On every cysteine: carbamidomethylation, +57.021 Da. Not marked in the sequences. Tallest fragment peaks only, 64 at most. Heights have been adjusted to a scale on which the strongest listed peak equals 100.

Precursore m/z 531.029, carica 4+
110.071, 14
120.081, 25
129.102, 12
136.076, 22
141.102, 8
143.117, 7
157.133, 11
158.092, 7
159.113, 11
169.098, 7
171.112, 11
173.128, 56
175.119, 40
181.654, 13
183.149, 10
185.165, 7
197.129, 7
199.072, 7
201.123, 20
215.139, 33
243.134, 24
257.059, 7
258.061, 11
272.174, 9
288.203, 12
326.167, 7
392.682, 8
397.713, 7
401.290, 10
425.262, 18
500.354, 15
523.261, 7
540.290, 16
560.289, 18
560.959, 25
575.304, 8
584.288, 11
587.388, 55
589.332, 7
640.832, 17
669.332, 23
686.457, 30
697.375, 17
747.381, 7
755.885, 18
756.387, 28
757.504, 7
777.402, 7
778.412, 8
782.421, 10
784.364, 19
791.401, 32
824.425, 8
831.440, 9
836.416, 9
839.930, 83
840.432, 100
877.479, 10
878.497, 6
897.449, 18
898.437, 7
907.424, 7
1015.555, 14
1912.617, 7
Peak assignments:
imm. H 110.07
y1-NH3 158.09
y1 175.12
a2 215.14
b2 243.13
y5-H2O++ 326.17
y3 425.26
y4-NH3 523.26
y4 540.29
y14+++ 560.29
y5 669.33
y12++ 755.89
y12++ 13C 756.39
y6 782.42
y14++ 839.93
y14++ 13C 840.43
Plausible peptides: {"IESLPASQRDEIIEDLHR": 0.90}
PTMs: none; Elemental formula: C90H149N27O32; Theoretical neutral mass: 2120.0862 Da; Bonds covered: 8 of 17; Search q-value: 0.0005; From protein: Isocitrate dehydrogenase [NADP] 2 (icd-2, O53611); Protein positions: 306-323; Protein's organism: Mycobacterium tuberculosis; Measured neutral mass: 2120.087 Da

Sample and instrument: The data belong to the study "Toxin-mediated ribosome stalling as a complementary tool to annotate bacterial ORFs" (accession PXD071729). The biological material was derived from Mycobacterium tuberculosis H37Rv. The sample was digested using trypsin. Run on Orbitrap Eclipse.